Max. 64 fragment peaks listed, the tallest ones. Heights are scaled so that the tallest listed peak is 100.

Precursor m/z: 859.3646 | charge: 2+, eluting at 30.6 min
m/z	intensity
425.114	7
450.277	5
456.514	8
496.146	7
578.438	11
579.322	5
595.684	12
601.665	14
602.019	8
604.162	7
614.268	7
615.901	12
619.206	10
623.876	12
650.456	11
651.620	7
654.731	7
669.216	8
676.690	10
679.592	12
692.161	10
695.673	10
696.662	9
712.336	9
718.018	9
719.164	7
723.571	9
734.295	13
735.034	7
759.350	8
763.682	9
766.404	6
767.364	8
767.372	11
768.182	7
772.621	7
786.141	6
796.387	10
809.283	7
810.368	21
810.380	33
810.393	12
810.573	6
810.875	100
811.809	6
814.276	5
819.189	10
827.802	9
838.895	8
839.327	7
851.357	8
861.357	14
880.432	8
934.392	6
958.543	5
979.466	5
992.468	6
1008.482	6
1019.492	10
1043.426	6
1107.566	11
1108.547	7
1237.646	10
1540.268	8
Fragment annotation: 450.28 -> y3, 579.32 -> y4, 880.43 -> y6, 1008.48 -> y7, 1107.57 -> y8, 425.11 -> b3, 496.15 -> b4, 767.36 -> y12-NH3++, 810.38 -> prec-H3PO4++
Best hit: S(+79.97)QEADVQDWEFRK
P(correct): 90%
PTMs: phosphorylation on S1; Bonds covered: 7 of 12; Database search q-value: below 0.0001; Protein match: 182 kDa tankyrase-1-binding protein (TNKS1BP1, Q9C0C2); Precursor neutral mass: 1716.715 Da; Order not fixed by the main ion series: S1-E3, D8-W9, F11-K13

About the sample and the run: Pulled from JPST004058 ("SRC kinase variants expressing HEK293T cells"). This one is from Homo sapiens. Sample conditions: strain: HEK293T; material: cell lysate; extract: TiO2 phosphopeptide enrichment. The peptides come from proteins digested with trypsin.